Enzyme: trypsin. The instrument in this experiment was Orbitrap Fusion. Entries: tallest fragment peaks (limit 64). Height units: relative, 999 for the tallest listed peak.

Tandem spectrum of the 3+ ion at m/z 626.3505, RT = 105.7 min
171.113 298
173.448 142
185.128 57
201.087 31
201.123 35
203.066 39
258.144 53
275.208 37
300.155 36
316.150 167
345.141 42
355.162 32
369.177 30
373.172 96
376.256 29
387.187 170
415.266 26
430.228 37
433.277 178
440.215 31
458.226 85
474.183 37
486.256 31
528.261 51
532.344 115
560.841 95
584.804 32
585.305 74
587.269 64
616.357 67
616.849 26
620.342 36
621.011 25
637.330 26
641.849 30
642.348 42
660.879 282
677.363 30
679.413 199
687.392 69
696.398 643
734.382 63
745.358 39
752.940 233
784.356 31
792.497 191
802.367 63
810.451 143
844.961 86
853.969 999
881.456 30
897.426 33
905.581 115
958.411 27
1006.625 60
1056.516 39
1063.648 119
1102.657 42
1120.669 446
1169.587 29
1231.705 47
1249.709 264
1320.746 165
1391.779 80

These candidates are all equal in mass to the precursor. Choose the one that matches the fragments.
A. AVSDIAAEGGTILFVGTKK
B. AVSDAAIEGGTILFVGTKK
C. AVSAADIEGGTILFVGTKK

A = AVSDIAAEGGTILFVGTKK. Series b and y, matched ions: 23 for A, 18 for B and 16 for C.

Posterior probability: 99%
Peak labels:
171.113 b2+
185.128 internal IA
201.087 internal AE
203.066 internal SD
258.144 b3+
275.208 y2+
300.155 internal DIA
316.150 internal SDI
345.141 internal EGGT
355.162 b4-H2O+
373.172 b4+
376.256 y3+
387.187 internal SDIA
415.266 y4-H2O+
433.277 y4+
486.256 b5+
532.344 y5+
560.841 y11++
616.357 y12-H2O++
616.849 y12-NH3++
620.342 parent-H2O+++
660.879 y13++
679.413 y6+
687.392 y14-H2O++
696.398 y14++
752.940 y15++
792.497 y7+
810.451 y16++
844.961 y17-H2O++
853.969 y17++
905.581 y8+
1006.625 y9+
1063.648 y10+
1102.657 y11-H2O+
1120.669 y11+
1231.705 y12-H2O+
1249.709 y12+
1320.746 y13+
1391.779 y14+